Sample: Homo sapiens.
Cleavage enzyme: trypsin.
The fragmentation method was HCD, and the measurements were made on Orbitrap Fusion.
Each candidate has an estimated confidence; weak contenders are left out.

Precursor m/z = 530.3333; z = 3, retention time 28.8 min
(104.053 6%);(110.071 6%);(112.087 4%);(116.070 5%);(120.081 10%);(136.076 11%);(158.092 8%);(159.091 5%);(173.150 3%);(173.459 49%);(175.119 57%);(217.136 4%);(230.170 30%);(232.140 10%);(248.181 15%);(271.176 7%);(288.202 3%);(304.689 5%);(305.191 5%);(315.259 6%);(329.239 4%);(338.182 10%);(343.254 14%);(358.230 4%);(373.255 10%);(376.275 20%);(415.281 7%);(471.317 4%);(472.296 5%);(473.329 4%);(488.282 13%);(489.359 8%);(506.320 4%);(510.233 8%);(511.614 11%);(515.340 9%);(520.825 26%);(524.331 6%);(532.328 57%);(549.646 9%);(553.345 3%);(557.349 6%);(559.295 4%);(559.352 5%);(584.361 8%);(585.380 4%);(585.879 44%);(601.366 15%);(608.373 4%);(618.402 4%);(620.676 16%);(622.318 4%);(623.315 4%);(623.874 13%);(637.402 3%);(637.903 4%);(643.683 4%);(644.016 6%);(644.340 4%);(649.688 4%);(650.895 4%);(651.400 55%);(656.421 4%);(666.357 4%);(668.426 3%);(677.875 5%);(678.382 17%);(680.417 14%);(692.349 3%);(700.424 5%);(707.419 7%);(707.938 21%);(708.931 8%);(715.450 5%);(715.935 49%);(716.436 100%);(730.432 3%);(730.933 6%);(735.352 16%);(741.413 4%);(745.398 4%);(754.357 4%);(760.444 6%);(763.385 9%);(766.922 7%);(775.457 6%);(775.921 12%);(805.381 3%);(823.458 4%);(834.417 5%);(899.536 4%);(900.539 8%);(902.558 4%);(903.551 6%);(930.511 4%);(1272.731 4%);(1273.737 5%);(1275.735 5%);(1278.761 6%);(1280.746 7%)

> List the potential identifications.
{"[TMT6plex]-LEK[TMT6plex]LDIMIR": "99%"}

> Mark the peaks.
175.119  y1
288.202  y2
532.328  y4
760.444  y6
559.352  y7(2+)
623.874  y8(2+)
343.254  b1
472.296  b2
415.281  b3(2+)
585.879  b6(2+)
651.400  b7(2+)
707.938  b8(2+)
158.092  y1-NH3
271.176  y2-NH3
520.825  b5-NH3(2+)
315.259  a1
524.331  prec-H2O(3+)
104.053  immonium M
112.087  immonium R-NH3
230.170  whole tag

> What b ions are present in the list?
b1, b2, b3, b6, b7 and b8.

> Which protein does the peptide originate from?
AP-1 complex subunit beta-1 (AP1B1, Q10567), residues 336 to 344 (shared; other genes: 1).

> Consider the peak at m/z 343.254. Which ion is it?
The ion observed at m/z 343.254 is b1. It represents the first residue (L), charge 1+.